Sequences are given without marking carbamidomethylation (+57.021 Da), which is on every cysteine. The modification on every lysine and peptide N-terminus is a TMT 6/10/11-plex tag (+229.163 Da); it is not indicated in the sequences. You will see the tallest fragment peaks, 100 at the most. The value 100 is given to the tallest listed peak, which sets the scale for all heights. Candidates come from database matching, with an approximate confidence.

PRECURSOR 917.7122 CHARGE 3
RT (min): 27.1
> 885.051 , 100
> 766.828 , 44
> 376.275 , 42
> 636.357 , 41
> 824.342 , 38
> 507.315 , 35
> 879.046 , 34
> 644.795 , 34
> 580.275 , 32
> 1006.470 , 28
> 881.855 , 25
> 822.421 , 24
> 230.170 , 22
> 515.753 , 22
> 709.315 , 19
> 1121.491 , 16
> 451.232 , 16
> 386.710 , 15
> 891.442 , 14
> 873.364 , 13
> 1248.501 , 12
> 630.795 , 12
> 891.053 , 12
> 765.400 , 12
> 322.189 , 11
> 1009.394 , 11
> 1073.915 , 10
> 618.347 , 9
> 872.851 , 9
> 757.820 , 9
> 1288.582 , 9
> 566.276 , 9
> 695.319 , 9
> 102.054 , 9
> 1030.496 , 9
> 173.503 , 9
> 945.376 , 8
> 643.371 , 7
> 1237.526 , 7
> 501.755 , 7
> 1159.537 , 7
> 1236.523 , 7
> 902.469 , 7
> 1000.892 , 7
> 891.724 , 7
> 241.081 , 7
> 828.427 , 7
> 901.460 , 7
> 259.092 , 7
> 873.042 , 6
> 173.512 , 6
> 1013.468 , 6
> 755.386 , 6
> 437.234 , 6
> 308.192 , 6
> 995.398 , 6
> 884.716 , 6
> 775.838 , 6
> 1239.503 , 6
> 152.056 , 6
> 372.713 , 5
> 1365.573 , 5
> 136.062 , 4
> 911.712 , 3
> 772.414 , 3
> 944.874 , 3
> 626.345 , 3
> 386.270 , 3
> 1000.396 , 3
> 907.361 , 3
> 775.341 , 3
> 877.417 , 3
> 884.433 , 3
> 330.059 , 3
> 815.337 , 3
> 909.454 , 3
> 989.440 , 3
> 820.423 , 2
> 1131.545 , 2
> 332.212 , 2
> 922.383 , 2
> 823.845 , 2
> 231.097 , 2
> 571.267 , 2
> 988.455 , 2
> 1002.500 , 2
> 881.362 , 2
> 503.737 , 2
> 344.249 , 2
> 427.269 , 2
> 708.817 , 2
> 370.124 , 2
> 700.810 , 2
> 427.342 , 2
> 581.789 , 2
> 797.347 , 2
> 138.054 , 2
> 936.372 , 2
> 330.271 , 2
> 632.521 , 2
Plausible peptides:
* RGAEEEEEEEDDDS[+79.9663]GEEMK (prob. 0.99)
Monoisotopic mass: 2750.1156 Da
Mass error: -0.3 ppm
Matched intensity: 75%
Bonds covered: 16 of 18
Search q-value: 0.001
Species: Homo sapiens
Precursor neutral mass: 2750.115 Da
Peak assignments:
imm. E: 102.054
cleaved tag: 230.170
internal-EE-CO: 231.097
internal-EE-H2O: 241.081
internal-EE: 259.092
b4^2: 322.189
y1: 376.275
b1: 386.270
b5^2: 386.710
b6^2: 451.232
y7-H3PO4^2: 503.737
y2: 507.315
b7^2: 515.753
b8-H2O^2: 571.267
b8^2: 580.275
y3-H2O: 618.347
b4-NH3: 626.345
y3: 636.357
b4: 643.371
b9^2: 644.795
b10^2: 709.315
b5-NH3: 755.386
b11-H2O^2: 757.820
y4: 765.400
b11^2: 766.828
b5: 772.414
b12-H2O^2: 815.337
y5: 822.421
b12^2: 824.342
b13-H2O^2: 872.851
b13^2: 881.855
b6-NH3: 884.433
precursor-H3PO4^3: 885.051
y6-H3PO4: 891.442
b6: 901.460
b6 isotope: 902.469
precursor-H2O^3: 911.712
b15-H3PO4^2: 944.874
a7: 1002.500
y7-H3PO4: 1006.470
b16-H3PO4^2: 1009.394
b7-NH3: 1013.468
b7: 1030.496
b17-H3PO4^2: 1073.915
y8-H3PO4: 1121.491
a8: 1131.545
b8: 1159.537
y9-H3PO4: 1236.523
y9-H3PO4 isotope: 1237.526
b9: 1288.582
y10-H3PO4: 1365.573

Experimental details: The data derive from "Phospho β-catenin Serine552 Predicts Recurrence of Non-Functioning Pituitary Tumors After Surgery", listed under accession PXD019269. The sample comes from Homo sapiens. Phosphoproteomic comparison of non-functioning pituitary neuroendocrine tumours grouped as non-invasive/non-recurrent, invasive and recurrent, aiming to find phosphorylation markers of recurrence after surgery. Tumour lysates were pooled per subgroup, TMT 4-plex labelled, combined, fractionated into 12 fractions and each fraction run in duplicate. Sample details: material: pituitary tumour tissue; clinical group: non-functioning pituitary tumour; extract: TiO2 phosphopeptide enrichment; tmt channels: non-invasive/non-recurrent (126), invasive (127, 129), recurrent (130); fraction: bRPLC fraction 9. The proteins underwent trypsin digestion. Acquisition details: instrument LTQ Orbitrap, fragmentation HCD.